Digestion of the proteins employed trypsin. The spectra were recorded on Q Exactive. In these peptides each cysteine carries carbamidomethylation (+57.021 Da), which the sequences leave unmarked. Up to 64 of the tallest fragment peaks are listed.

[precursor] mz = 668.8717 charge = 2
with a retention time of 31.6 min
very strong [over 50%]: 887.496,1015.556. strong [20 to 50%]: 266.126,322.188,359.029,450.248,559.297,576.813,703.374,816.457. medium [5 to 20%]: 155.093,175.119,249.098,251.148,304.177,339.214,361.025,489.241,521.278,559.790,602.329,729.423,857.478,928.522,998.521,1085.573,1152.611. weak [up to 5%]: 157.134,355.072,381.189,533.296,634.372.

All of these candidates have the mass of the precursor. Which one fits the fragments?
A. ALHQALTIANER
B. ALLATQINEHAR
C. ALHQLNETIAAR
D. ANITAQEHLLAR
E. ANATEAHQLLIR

Option: A; peptide: ALHQALTIANER. Matches among the b and y ions: 13 for A, 3 for B, 7 for C, 1 for D and 1 for E.

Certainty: confident
What each peak is: {"y1+ +R": 175.119, "y4+ +ANE": 489.241, "y5+ +I": 602.329, "y6+ +T": 703.374, "y7+ +L": 816.457, "y8+ +A": 887.496, "y9+ +Q": 1015.556, "y10+ +H": 1152.611, "y10++": 576.813, "b3+ +ALH": 322.188, "b4+ +Q": 450.248, "b5+ +A": 521.278, "b6+ +L": 634.372, "y9-NH3+": 998.521, "b3-H2O+": 304.177, "a2+": 157.134, "internal-LH": 251.148, "internal-HQ": 266.126}